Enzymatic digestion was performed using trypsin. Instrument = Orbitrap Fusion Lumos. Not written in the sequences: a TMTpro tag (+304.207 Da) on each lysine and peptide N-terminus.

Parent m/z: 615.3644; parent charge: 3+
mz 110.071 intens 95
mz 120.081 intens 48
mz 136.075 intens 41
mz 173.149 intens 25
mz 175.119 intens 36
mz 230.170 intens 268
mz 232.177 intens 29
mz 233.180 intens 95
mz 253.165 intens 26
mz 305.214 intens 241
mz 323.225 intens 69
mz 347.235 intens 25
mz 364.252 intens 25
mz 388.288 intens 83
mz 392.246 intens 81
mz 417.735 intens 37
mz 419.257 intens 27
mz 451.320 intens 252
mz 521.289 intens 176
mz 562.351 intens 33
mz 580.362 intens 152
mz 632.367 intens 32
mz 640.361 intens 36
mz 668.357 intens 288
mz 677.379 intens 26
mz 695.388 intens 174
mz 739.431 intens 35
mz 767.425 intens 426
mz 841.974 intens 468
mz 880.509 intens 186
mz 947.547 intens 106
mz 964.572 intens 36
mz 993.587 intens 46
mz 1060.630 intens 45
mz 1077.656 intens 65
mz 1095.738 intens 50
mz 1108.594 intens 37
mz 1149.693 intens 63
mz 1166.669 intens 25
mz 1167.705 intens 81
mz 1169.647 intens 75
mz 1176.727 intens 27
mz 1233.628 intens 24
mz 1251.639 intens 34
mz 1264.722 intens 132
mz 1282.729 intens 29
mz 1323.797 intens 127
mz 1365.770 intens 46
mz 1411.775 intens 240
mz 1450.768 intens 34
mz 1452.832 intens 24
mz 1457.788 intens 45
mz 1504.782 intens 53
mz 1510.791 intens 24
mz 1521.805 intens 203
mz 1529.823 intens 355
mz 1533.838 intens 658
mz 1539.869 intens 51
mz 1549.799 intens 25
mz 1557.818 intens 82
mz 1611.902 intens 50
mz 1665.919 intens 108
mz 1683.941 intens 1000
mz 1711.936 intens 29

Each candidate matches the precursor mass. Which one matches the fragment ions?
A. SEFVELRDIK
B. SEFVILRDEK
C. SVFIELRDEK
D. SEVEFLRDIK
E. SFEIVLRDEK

B, i.e. SEFVILRDEK.

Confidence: 0.99
Annotated peaks:
767.425 → b4+
668.357 → b3+
451.320 → y1+
305.214 → tag ion
880.509 → b5+
521.289 → b2+
695.388 → y3+
580.362 → y2+
1264.722 → b8+
1323.797 → y8+
947.547 → y5-NH3+
392.246 → b1+
1077.656 → y6+
1149.693 → b7+
120.081 → immonium F
993.587 → b6+
1060.630 → y6-NH3+
417.735 → y4-NH3++
964.572 → y5+
640.361 → a3+
739.431 → a4+
562.351 → y2-H2O+
1176.727 → y7+
677.379 → y3-H2O+
364.252 → a1+
1452.832 → y9+